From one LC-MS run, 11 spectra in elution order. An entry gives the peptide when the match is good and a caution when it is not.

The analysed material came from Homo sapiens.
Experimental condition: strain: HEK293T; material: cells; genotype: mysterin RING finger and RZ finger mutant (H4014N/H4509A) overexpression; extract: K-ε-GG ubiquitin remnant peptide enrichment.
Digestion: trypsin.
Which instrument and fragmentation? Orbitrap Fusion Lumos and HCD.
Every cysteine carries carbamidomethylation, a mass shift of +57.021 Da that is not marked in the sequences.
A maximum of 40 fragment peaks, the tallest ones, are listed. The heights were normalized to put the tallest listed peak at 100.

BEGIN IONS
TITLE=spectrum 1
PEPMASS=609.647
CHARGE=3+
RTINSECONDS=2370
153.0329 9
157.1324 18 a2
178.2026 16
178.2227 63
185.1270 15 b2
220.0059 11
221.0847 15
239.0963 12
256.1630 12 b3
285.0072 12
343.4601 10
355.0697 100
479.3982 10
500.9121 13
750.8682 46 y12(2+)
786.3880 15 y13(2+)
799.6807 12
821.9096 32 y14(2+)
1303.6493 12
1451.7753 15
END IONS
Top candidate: ALAAPAAEEK[GG]EEAREK
Certainty: about even, 55%
Alternative assignments: none found

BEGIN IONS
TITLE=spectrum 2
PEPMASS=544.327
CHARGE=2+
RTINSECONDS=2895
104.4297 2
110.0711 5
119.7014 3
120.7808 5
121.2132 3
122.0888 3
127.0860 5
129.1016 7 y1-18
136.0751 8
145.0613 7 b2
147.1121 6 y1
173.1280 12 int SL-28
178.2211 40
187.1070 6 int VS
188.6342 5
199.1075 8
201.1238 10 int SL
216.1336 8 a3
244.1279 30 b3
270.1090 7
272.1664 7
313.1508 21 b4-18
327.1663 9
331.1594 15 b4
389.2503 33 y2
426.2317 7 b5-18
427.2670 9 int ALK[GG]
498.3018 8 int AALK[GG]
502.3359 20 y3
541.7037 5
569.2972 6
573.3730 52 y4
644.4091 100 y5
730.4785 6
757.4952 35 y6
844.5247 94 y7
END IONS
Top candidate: SGVSLAALK[GG]K
Certainty: highly likely, 95%
Alternative assignments: none found
Modifications: a diglycine remnant of ubiquitin on K9 | Calculated monoisotopic mass: 1086.6397 Da | Backbone bonds with an ion: 8 of 9

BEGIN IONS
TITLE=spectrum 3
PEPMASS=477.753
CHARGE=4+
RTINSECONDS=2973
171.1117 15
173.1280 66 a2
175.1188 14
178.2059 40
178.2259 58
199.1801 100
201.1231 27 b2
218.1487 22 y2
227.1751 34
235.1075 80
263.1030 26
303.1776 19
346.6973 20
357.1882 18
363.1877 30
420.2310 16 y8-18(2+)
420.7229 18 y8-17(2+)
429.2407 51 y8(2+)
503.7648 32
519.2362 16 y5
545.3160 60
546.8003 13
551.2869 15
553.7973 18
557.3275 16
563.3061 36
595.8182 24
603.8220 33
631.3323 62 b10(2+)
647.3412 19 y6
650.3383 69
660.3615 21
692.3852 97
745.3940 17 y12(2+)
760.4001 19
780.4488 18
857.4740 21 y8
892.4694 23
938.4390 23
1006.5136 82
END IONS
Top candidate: LSSMK[GG]FKDPLKDGEAK
Certainty: about even, 60%
Alternative assignments: LSSMKFK[GG]DPLKDGEAK - less likely, 25%
The site of the modification is ambiguous.
Species: Homo sapiens

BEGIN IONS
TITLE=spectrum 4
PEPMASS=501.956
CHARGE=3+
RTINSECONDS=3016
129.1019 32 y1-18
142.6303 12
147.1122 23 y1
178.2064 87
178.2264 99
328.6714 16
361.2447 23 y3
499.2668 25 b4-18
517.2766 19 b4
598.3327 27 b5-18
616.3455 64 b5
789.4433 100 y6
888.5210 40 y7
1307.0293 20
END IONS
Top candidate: KTWTVVDAK[GG]TLK
Certainty: highly likely, 90%
Alternative assignments: none found
Modifications: a diglycine remnant of ubiquitin on K9 | Calculated monoisotopic mass: 1502.8457 Da | Backbone bonds with an ion: 5 of 11 | Species: Homo sapiens

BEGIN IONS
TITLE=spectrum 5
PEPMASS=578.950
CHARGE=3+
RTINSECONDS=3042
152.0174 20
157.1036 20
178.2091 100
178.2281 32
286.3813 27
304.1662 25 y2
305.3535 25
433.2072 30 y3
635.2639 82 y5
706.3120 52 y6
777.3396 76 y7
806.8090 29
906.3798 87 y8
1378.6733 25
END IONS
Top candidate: ICK[GG]TIVEAASDEER
Certainty: highly likely, 90%
Alternative assignments: none found
Modifications: a diglycine remnant of ubiquitin on K3 | Calculated monoisotopic mass: 1733.8254 Da | Backbone bonds with an ion: 6 of 13 | Species: Homo sapiens

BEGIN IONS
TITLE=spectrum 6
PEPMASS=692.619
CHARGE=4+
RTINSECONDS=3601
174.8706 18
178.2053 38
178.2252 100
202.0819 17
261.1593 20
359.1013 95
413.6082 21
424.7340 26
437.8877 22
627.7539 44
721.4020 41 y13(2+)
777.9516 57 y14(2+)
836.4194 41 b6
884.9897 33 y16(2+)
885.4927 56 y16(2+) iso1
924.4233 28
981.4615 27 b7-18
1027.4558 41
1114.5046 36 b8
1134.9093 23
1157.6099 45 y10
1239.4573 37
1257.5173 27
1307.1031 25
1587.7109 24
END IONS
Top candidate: VK[GG]ETTYYDVLGVKPNATQEELKK
Certainty: highly likely, 90%
Alternative assignments: none found
Modifications: a diglycine remnant of ubiquitin on K2 | Calculated monoisotopic mass: 2766.4440 Da | Backbone bonds with an ion: 6 of 22 | Species: Homo sapiens

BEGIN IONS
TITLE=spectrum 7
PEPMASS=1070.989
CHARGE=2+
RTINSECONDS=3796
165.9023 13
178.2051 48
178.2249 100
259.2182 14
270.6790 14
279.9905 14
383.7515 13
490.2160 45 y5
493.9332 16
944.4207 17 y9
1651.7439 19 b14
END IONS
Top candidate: LSK[GG]ECVGPPDPDLEPGETS
Certainty: about even, 60%
Alternative assignments: none found

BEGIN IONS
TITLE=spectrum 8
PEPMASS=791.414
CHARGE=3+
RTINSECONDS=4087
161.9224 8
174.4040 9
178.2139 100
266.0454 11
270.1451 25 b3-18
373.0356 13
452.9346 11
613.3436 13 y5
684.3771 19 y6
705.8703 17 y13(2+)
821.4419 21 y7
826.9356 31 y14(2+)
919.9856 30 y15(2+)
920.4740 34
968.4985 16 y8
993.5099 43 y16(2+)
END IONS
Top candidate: VSTVFWK[GG]SGNALFHASTLHR
Certainty: highly likely, 90%
Alternative assignments: none found
Modifications: a diglycine remnant of ubiquitin on K7 | Calculated monoisotopic mass: 2371.2185 Da | Backbone bonds with an ion: 8 of 19 | Species: Homo sapiens

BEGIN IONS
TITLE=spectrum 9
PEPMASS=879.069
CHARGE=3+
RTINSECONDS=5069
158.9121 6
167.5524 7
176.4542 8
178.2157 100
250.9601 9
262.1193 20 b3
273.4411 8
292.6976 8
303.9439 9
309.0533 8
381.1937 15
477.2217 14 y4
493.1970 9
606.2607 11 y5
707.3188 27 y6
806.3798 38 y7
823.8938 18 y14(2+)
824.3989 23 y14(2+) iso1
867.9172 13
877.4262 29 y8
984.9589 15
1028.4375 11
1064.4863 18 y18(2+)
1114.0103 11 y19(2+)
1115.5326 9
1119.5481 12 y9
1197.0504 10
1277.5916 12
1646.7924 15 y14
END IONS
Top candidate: GFGFVCFSSPEEATK[GG]AVTEMNGR
Certainty: highly likely, 90%
Alternative assignments: none found
Modifications: a diglycine remnant of ubiquitin on K15 | Calculated monoisotopic mass: 2634.1843 Da | Backbone bonds with an ion: 10 of 22

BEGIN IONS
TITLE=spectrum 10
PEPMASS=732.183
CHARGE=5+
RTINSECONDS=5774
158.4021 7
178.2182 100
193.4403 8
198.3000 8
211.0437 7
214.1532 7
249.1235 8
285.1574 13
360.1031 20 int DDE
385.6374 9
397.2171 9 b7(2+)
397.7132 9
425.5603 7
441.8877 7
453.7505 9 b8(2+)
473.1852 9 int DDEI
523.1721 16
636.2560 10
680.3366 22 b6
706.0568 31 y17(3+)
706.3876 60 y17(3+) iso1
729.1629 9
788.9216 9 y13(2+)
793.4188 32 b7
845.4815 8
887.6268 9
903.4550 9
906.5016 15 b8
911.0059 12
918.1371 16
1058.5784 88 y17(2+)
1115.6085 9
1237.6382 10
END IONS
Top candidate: DKPNPQLIYDDEIPSLK[GG]IEDTVFHVFDKVK
Certainty: about even, 45%
Alternative assignments: DKPNPQLIYDDEIPSLKIEDTVFHVFDK[GG]VK - less likely, 15%
The site of the modification is ambiguous.

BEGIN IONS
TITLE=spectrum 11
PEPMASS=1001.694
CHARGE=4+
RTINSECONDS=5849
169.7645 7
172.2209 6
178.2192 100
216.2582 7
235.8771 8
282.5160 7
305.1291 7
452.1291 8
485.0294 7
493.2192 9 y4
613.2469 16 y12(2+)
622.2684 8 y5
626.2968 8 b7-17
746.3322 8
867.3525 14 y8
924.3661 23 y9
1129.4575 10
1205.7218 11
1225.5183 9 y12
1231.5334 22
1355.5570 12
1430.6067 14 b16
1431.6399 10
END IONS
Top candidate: GIGMGNIGPAGMGMEGIGFGINK[GG]MGGMEGPFGGGMENM[Oxidation]GR
Certainty: about even, 60%
Alternative assignments: none found